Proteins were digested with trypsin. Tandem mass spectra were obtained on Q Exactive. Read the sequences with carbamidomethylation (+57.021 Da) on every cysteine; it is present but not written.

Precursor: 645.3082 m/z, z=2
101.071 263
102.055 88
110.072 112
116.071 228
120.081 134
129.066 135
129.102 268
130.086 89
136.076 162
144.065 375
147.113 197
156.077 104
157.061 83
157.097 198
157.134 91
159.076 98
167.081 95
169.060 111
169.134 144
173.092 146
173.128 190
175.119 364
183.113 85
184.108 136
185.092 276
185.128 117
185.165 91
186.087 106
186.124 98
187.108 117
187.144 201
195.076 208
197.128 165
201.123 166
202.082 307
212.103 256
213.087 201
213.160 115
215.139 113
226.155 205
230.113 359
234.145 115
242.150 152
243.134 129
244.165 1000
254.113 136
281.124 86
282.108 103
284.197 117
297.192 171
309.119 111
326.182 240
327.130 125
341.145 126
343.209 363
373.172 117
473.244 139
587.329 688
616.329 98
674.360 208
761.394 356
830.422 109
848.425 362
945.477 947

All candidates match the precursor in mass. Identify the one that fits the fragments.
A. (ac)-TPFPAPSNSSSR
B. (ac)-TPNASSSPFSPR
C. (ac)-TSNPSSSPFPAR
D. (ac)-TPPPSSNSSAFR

C fits best.

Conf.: 0.99
Matched peaks: 116.071 (a1); 120.081 (F immonium); 144.065 (b1); 175.119 (y1); 213.087 (b2-H2O); 326.182 (y3-NH3); 327.130 (b3-H2O); 343.209 (y3); 473.244 (y9^2); 587.329 (y5); 674.360 (y6); 761.394 (y7); 830.422 (y8-H2O); 848.425 (y8); 945.477 (y9)